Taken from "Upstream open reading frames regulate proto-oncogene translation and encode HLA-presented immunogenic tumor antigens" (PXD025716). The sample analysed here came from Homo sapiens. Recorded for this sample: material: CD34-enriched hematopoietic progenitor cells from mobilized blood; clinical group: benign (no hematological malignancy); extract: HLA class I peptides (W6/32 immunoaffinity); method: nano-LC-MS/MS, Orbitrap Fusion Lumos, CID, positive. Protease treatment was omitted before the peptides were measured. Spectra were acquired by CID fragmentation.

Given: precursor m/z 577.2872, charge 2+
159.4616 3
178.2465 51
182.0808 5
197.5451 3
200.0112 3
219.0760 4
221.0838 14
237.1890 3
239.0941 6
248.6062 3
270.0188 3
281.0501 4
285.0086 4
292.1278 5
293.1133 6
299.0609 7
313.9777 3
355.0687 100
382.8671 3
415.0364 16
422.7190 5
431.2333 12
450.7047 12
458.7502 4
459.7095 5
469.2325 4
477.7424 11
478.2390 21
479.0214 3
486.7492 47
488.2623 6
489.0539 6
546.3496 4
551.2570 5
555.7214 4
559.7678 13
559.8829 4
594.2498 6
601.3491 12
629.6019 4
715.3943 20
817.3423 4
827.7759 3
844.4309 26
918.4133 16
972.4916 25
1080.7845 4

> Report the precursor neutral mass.
It is 1152.560 Da, since (m/z − 1.00728) × 2 gives that value.

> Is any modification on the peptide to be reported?
No, none to report.

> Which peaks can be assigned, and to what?
y1 at 182.08; b2 at 219.08; y2-18 at 292.13; y2-17 at 293.11; b7(2+) at 422.72; b8-18(2+) at 477.74; b8-17(2+) at 478.24; b8(2+) at 486.75; b4 at 488.26; b5 at 601.35; b6 at 715.39; b7 at 844.43; b8 at 972.49

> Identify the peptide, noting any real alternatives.
#1 MSLRLNEQY (99%)

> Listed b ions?
b2, b4, b5, b6, b7 and b8.

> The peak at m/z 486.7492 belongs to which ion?
m/z 486.7492 corresponds to b8(2+), i.e. the first 8 residues (MSLRLNEQ), charge 2+.

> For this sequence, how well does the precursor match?
The m/z calculates to 577.2871, so the error is +0.1 ppm.